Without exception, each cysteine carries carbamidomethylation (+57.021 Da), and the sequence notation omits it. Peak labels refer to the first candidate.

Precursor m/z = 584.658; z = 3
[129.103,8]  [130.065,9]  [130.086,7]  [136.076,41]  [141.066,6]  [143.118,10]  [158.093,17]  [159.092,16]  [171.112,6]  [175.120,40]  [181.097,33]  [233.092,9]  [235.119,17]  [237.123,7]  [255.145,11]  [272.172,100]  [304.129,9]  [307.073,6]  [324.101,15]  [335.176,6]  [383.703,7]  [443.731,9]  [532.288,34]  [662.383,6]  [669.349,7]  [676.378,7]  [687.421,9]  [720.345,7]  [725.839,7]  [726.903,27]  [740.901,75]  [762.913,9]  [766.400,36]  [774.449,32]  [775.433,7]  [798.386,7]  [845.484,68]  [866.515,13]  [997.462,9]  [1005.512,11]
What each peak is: 158.093 = y1-NH3, 175.120 = y1, 255.145 = y2-NH3, 272.172 = y2, 443.731 = b7^2, 676.378 = b12^2, 740.901 = b13^2, 762.913 = y13^2, 866.515 = y8
Best hit: AREELMRPGVVIEPR
Est. probability: 90%
Mods: none; Formula: C75H130N24O22S; Intensity explained: 37%; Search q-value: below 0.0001; Protein's organism: Frankia alni; Order not shown by the fragments: A1-R2, E3-R7, P8-I12

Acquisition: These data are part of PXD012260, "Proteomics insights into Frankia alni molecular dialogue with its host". The sample originates from Frankia alni ACN14a. Sample details: strain: ACN14a. Digestion enzyme: trypsin. Spectra from Q Exactive.